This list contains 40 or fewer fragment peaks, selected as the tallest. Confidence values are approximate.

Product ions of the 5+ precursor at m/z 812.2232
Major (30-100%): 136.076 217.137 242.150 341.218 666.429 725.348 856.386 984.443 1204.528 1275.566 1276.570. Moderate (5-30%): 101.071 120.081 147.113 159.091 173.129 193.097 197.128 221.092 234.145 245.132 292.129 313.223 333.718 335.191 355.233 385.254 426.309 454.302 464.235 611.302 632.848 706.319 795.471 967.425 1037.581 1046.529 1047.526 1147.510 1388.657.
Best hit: MLTVGGFYGLHESDLDKVFHLPTTTFIGGQEPALPLR [weak, 60%]
Precursor neutral mass: 4056.080 Da
Assigned peaks:
- 101.071: Q immonium
- 120.081: F immonium
- 136.076: Y immonium
- 217.137: a2
- 245.132: b2
- 333.718: y6^2+
- 385.254: y3
- 666.429: y6
- 795.471: y7
- 1037.581: y10
Likely interfering peptide: GALVLGYEGWLAGYQMNFETSK/3 at m/z 812.06, with y1 147.113, y2 234.145, b3 242.150, y3 335.191, b4 341.218, b5 454.302, y4 464.235, y5 611.302, y6 725.348, y7 856.386, y8 984.443, b10 1046.529, y9 1147.510, y10 1204.528, y11 1275.566, y12 1388.657

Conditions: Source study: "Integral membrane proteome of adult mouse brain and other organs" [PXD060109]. Organism(s): Mus musculus. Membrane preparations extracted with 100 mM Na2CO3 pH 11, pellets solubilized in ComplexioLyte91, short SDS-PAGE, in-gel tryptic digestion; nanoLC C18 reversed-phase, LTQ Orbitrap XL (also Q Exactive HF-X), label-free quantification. Sample details: genotype: wild type; material: forebrain; extract: integral membrane fraction (carbonate-extracted); time: adult. Digestion: trypsin.